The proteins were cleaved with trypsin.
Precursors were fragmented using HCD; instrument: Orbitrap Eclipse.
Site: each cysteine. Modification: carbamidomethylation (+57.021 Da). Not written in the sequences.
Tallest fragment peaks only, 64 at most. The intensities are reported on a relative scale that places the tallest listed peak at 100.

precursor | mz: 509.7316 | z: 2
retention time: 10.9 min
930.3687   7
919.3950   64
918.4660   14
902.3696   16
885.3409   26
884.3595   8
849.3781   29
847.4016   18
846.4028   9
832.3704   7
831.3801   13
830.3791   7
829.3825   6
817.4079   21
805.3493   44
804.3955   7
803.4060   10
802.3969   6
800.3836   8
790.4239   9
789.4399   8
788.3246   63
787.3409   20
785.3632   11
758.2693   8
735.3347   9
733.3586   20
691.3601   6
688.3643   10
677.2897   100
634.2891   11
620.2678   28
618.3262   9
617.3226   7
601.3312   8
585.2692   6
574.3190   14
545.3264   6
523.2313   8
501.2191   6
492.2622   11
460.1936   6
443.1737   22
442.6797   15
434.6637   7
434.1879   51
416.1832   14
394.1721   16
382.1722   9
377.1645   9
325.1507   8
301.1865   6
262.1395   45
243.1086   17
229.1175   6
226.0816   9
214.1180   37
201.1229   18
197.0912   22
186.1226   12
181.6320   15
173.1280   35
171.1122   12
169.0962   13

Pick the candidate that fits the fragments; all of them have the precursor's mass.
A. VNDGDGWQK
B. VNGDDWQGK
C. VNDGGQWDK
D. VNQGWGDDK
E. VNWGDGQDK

Final answer: D, VNQGWGDDK.

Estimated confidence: 99%
Peak annotations:
m/z 262.1395: y2
m/z 377.1645: y3
m/z 434.1879: y4
m/z 620.2678: y5
m/z 677.2897: y6
m/z 805.3493: y7
m/z 919.3950: y8
m/z 460.1936: y8++
m/z 214.1180: b2
m/z 585.2692: b5
m/z 416.1832: y4-H2O
m/z 787.3409: y7-H2O
m/z 788.3246: y7-NH3
m/z 394.1721: y7-H2O++
m/z 902.3696: y8-NH3
m/z 197.0912: b2-NH3
m/z 325.1507: b3-NH3
m/z 382.1722: b4-NH3
m/z 186.1226: a2
m/z 501.2191: parent-NH3++
m/z 243.1086: internal NQ
Likely co-fragmented peptide: AVNTGM[Oxidation]EPGK/2 at m/z 510.24, with b2 171.1122, y3 301.1865, y6 634.2891, y7 735.3347, y8 849.3781